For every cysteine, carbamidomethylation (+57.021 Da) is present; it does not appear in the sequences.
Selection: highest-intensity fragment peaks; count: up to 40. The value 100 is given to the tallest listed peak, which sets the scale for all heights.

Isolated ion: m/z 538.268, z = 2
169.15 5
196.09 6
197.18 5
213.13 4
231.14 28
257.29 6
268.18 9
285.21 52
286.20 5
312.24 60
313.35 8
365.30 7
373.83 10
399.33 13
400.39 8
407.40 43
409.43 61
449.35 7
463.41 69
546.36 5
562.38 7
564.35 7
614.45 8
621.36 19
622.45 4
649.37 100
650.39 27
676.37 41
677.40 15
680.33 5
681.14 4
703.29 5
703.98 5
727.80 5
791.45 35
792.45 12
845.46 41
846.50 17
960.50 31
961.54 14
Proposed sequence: FHNIHPVDP (0.99)
Molecular formula: C50H70N14O13
Theoretical neutral mass: 1074.5247 Da
Matched intensity: 62%
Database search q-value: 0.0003
Taxon: Bdellovibrio bacteriovorus
Peak assignments: 213.13 is y2-H2O; 231.14 is y2; 257.29 is a2; 268.18 is b2-NH3; 285.21 is b2; 312.24 is y3-H2O; 373.83 is b6++; 399.33 is b3; 546.36 is y5-H2O; 564.35 is y5; 621.36 is a5; 649.37 is b5; 650.39 is b5 iso1; 677.40 is y6; 791.45 is y7; 792.45 is y7 iso1; 845.46 is b7; 846.50 is b7 iso1; 960.50 is b8; 961.54 is b8 iso1

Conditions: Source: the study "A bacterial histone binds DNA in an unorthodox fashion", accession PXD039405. Whole cell extracts or sucrose-gradient fractions digested with LysC/trypsin (iST PreOmics kit); nano-LC C18 with DMSO/formic acid gradients; data-dependent positive mode on Q Exactive (HCD) or LTQ Orbitrap Velos (CID); MaxQuant label-free quantification. The sample: organism: Bdellovibrio bacteriovorus; material: cells; extract: sucrose gradient top fraction (soluble cytosolic proteins); method: LTQ Orbitrap Velos, CID, 120 min stepped gradient. The protein sample was treated with trypsin for digestion. Fragmented using CID. Fragment masses are of low resolution, good to about 0.5 m/z.